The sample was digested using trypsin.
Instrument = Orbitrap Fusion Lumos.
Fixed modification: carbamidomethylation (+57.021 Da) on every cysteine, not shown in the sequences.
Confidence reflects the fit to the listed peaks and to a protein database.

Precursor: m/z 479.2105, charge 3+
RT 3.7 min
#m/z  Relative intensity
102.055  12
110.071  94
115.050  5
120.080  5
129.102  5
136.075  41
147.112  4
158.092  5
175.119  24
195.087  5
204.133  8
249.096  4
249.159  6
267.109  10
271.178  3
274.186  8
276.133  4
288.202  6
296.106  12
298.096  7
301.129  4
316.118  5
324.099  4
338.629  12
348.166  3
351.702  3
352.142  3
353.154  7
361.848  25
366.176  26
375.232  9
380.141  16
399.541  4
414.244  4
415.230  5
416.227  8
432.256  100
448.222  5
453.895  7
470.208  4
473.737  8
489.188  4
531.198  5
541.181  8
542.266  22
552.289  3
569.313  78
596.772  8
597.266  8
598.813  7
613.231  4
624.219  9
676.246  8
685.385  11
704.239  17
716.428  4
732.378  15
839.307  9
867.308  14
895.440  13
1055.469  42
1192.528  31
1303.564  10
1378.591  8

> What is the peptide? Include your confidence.
GGEHCYYHGSIR - 99%

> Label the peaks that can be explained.
102.055 (Imm-E); 110.071 (Imm-H); 115.050 (b2); 136.075 (Imm-Y); 158.092 (y1-NH3); 175.119 (y1); 195.087 (int(HG)); 249.096 (int(EH-H2O)); 267.109 (int(EH)); 271.178 (y2-NH3); 288.202 (y2); 296.106 (int(CY-CO)); 298.096 (int(HC)); 301.129 (int(YH)); 324.099 (int(CY)); 375.232 (y3); 414.244 (y4-H2O); 415.230 (y4-NH3); 432.256 (y4); 448.222 (y7^2); 531.198 (b9^2); 541.181 (b5); 552.289 (y5-NH3); 569.313 (y5); 596.772 (y9^2); 624.219 (int(HCYY)); 676.246 (a6); 704.239 (b6); 732.378 (y6); 839.307 (a7); 867.308 (b7); 895.440 (y7); 1055.469 (y8); 1192.528 (y9); 1303.564 (y10-H2O); 1378.591 (y11)